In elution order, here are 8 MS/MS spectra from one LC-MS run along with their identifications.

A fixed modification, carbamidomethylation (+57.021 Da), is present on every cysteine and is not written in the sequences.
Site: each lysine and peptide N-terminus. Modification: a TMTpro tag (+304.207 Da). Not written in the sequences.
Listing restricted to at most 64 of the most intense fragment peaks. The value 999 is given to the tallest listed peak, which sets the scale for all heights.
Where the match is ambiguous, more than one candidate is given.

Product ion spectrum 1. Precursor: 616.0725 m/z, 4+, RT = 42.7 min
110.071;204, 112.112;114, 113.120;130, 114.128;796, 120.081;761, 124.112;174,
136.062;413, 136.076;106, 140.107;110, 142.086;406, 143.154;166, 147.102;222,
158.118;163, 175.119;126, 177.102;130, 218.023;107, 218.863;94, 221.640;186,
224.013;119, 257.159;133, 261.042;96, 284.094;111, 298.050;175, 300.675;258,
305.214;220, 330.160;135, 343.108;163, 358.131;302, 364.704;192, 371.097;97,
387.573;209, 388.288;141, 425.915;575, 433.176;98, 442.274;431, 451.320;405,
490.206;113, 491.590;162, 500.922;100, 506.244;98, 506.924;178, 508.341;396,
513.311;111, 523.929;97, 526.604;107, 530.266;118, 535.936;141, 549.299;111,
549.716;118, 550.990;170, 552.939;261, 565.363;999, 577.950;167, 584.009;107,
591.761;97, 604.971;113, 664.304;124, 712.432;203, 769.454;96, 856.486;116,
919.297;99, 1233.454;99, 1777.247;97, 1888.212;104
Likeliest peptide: HASQKDY(ph)SSGFGGK - fairly confident; alternatively HASQKDYS(ph)SGFGGK - doubtful
The site of the modification is ambiguous.
Protein: Src substrate cortactin (CTTN, Q14247)
Assignments for the first candidate: 565.36 y3 | 120.08 imm F | 425.92 b6+++ | 442.27 b1 | 451.32 y1 | 508.34 y2 | 300.68 b3++ | 305.21 cleaved tag | 387.57 b5+++ | 110.07 imm H | 712.43 y4 | 364.70 b4++ | 221.64 b1++ | 506.92 b7+++ | 535.94 b8+++ | 257.16 b2++ | 856.49 y6 | 513.31 b2 | 136.08 imm Y | 769.45 y5

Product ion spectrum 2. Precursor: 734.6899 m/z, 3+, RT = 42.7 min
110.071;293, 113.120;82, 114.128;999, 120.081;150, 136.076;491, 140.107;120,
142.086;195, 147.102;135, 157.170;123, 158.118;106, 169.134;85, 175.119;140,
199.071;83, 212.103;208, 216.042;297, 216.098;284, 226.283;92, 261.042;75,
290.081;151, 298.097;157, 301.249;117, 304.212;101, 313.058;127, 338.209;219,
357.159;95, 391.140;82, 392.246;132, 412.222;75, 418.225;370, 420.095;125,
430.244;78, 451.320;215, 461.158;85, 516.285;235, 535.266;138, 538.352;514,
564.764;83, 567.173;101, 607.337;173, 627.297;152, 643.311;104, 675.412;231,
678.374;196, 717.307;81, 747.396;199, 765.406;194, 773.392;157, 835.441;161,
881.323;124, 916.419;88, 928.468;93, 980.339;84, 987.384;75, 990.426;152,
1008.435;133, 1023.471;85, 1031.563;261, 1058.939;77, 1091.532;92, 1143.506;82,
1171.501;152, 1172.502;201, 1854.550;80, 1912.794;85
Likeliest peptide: SQSASY(ph)YPVCHSK - fairly confident; alternatively SQSASYY(ph)PVCHSK - doubtful
The site of the modification is ambiguous.
Protein: Protein TANC2 (TANC2, Q9HCD6)
Assignments for the first candidate: 538.35 y2 | 136.08 imm Y | 418.23 y4++ | 216.04 imm Y(ph) | 110.07 imm H | 216.10 int. QS | 1031.56 y6 | 516.29 y6++ | 675.41 y3 | 338.21 y3++ | 451.32 y1 | 1172.50 b7 M+1 | 747.40 b5-H2O | 678.37 b4 | 765.41 b5 | 607.34 b3 | 835.44 y4 | 298.10 int. CH | 1171.50 b7 | 990.43 b6-H2O | 1008.44 b6 | 392.25 b1 | 357.16 int. PVC | 1143.51 a7

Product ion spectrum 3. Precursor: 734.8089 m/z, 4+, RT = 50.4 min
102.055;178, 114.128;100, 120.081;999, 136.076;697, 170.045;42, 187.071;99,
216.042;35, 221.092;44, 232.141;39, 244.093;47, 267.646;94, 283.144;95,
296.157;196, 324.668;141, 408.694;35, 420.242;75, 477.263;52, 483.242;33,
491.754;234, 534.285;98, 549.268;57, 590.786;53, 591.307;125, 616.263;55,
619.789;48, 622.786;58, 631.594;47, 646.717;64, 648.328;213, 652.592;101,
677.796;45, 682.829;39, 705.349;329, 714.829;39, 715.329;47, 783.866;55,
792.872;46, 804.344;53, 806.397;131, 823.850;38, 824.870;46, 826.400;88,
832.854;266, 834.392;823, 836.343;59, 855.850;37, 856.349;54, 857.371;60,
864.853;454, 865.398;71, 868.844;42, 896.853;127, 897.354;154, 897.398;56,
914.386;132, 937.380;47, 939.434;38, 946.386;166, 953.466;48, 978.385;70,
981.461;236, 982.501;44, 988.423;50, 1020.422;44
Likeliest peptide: DGGGGGEFYGY(ph)M(ox)TM(ox)DRPLSHCGR - fairly confident
Protein: Insulin receptor substrate 2 (IRS2, Q9Y4H2)
Assignments: 120.08 imm F | 834.39 b7 | 136.08 imm Y | 864.85 y14-CH4SO++ | 705.35 b6 | 981.46 b8 | 491.75 y8++ | 648.33 b5 | 102.06 imm E | 946.39 y15-CH4SO++ | 897.35 y14++ M+1 | 806.40 a7 | 896.85 y14++ | 591.31 b4 | 652.59 y15+++ | 187.07 int. GE | 534.29 b3 | 826.40 y7 | 420.24 b1 | 978.39 y15++ | 622.79 y10++ | 549.27 y9++ | 616.26 y5 | 590.79 y10-CH4SO++ | 477.26 b2 | 953.47 a8 | 244.09 int. GGE | 221.09 int. YG | 982.50 y8 | 232.14 y2 | 216.04 imm Y(ph) | 483.24 y8-NH3++

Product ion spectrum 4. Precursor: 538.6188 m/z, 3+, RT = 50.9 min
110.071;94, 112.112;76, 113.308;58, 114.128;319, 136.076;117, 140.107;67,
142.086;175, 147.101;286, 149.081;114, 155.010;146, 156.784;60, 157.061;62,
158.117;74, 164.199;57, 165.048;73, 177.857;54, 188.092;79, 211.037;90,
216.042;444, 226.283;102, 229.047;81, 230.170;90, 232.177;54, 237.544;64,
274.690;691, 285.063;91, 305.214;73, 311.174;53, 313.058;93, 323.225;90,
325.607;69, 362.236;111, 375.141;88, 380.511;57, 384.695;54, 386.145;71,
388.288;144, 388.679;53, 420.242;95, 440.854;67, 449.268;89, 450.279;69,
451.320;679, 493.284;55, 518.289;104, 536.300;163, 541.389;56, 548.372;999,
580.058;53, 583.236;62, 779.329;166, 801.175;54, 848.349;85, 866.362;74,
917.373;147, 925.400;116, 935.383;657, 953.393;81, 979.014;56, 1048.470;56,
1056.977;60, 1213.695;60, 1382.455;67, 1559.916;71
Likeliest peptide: GSSY(ph)SSIPK - confident
Protein: Filamin-C (FLNC, Q14315)
Assignments: 548.37 y2 | 274.69 y2++ | 451.32 y1 | 935.38 b6-H2O | 216.04 imm Y(ph) | 779.33 b4 | 536.30 b3 | 136.08 imm Y | 925.40 a6 | 362.24 b1 | 518.29 b3-H2O | 449.27 b2 | 848.35 b5-H2O | 953.39 b6 | 866.36 b5 | 305.21 cleaved tag | 1048.47 b7-H2O

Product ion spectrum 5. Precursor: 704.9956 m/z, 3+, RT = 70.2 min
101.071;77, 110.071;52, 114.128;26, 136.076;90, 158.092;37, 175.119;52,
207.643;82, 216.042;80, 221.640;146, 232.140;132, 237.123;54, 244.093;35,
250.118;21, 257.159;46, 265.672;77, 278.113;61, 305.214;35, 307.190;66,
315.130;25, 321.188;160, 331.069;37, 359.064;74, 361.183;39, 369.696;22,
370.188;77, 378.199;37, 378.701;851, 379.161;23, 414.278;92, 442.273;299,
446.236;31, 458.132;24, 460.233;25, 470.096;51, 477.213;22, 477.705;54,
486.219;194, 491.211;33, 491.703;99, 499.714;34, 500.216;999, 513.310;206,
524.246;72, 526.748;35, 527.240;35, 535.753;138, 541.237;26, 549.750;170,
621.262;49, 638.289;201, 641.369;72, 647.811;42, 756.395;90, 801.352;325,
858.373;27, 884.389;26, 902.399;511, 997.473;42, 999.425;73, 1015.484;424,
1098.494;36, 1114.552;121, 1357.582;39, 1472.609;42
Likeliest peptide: HAQDY(ph)VLTYNYEGR - confident
Protein: Desmocollin-2 (DSC2, Q02487)
Assignments: 500.22 b5++ | 378.70 b4++ | 902.40 y7 | 1015.48 y8 | 801.35 y6 | 442.27 b1 | 513.31 b2 | 638.29 y5 | 549.75 b6++ | 321.19 b3++ | 221.64 b1++ | 232.14 y2 | 1114.55 y9 | 491.70 b5-NH3++ | 414.28 a1 | 136.08 imm Y | 756.40 b4 | 216.04 imm Y(ph) | 101.07 imm Q | 370.19 b4-NH3++ | 359.06 int. DY(ph) | 999.43 b5 | 524.25 y4 | 641.37 b3 | 278.11 int. YN | 110.07 imm H | 175.12 y1 | 621.26 y5-NH3 | 257.16 b2++ | 1472.61 y11 | 647.81 b8-H2O++ | 997.47 y8-H2O | 1357.58 y10 | 361.18 y3 | 158.09 y1-NH3 | 331.07 int. DY(ph)-CO | 378.20 int. LTY | 1098.49 b6 | 305.21 cleaved tag | 244.09 int. QD | 491.21 b5-H2O++ | 541.24 b6-NH3++ | 884.39 y7-H2O | 315.13 int. AQD | 458.13 int. DY(ph)V | 379.16 int. TYN | 369.70 b4-H2O++ | 250.12 int. YN-CO

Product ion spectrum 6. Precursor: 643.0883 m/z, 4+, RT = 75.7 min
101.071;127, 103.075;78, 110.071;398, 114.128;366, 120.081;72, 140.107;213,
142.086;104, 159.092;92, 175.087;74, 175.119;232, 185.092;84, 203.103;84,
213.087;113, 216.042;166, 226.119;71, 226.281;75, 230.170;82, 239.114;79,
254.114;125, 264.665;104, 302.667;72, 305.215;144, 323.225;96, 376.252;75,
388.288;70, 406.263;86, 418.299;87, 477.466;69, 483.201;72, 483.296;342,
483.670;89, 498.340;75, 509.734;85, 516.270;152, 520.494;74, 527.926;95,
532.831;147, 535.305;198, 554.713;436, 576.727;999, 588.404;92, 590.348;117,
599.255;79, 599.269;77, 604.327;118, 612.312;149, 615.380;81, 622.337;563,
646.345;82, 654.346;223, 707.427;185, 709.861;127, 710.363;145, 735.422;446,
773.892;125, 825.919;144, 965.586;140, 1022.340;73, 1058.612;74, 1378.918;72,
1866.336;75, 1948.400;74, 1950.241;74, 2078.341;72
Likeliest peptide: TESLPSSQQY(ph)VPFGGKR - confident
Protein: Rho guanine nucleotide exchange factor TIAM1 (TIAM1, Q13009)
Assignments: 622.34 b3 | 735.42 b4 | 483.30 y6++ | 175.12 y1 | 654.35 y8++ | 535.31 b2 | 707.43 a4 | 216.04 imm Y(ph) | 612.31 y13+++ | 532.83 y7++ | 710.36 y9-NH3++ M+1 | 825.92 y11++ | 305.22 cleaved tag | 965.59 y6 | 101.07 imm Q | 709.86 y9-NH3++ | 773.89 y10-NH3++ | 604.33 b3-H2O | 406.26 b1 | 120.08 imm F

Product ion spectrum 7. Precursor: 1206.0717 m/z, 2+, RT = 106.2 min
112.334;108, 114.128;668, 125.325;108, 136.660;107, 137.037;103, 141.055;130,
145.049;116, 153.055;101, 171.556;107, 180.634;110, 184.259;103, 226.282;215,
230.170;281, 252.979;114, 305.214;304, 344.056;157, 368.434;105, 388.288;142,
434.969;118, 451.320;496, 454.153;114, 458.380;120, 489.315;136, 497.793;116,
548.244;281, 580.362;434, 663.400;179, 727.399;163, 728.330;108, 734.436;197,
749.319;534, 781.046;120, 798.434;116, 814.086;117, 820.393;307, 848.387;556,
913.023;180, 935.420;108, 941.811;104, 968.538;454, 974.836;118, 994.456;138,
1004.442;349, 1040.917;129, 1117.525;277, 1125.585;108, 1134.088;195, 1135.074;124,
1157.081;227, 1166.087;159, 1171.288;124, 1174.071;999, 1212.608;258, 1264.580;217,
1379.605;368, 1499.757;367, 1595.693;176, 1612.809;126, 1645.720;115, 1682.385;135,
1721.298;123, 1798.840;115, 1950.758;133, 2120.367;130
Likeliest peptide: Y(ph)SNVSSIEDSFAM(ox)EK - confident
Protein: Zinc finger protein 185 (ZNF185, O15231)
Assignments: 1174.07 precursor-CH4SO++ | 848.39 b4 | 749.32 b3 | 451.32 y1 | 968.54 y6-CH4SO | 580.36 y2 | 1379.61 b9 | 1499.76 y11-CH4SO | 1004.44 b6-H2O | 820.39 a4 | 305.21 cleaved tag | 548.24 b1 | 1117.53 b7-H2O | 1212.61 y8-CH4SO | 1157.08 precursor-H3PO4++ | 1264.58 b8 | 734.44 y4-CH4SO | 663.40 y3-CH4SO | 1595.69 b11-H2O | 727.40 y3 | 798.43 y4 | 935.42 b5

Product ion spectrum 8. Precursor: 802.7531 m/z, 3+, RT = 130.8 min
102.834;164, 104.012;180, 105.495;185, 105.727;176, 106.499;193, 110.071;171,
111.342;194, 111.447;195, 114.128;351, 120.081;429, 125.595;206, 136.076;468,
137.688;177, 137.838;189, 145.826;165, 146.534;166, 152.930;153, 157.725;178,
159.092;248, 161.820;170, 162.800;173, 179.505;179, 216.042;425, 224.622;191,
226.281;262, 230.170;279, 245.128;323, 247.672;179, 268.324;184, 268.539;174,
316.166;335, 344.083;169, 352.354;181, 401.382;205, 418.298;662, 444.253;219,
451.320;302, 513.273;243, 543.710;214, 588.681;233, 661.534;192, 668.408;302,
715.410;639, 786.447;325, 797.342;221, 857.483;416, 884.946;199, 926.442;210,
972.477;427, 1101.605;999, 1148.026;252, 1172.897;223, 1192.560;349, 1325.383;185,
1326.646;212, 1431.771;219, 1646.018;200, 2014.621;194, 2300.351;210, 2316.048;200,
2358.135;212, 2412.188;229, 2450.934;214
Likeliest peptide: LPVDY(ph)YGIPFAAPTALASR - fairly confident
Protein: Ubiquitin-associated protein 2 (UBAP2, Q5T6F2)
Assignments: 1101.61 y11 | 418.30 b1 | 715.41 y7 | 136.08 imm Y | 120.08 imm F | 972.48 b5 | 216.04 imm Y(ph) | 857.48 y9 | 1192.56 b7 | 316.17 int. PFA | 786.45 y8

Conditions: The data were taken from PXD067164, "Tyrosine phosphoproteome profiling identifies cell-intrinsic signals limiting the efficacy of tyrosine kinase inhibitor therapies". The sample was sourced from Homo sapiens. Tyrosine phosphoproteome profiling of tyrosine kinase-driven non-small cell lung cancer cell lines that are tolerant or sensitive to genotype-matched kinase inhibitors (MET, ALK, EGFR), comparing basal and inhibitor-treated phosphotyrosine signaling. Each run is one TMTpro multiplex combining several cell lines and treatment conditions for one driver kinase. Experimental condition: material: cultured cancer cells; medium: RPMI-1640 with 10% FBS; extract: phosphotyrosine peptide immunoprecipitation then Fe-NTA enrichment. Cleavage enzyme: trypsin. The peptide ions were fragmented by HCD; the mass spectrometer was Orbitrap Exploris 480.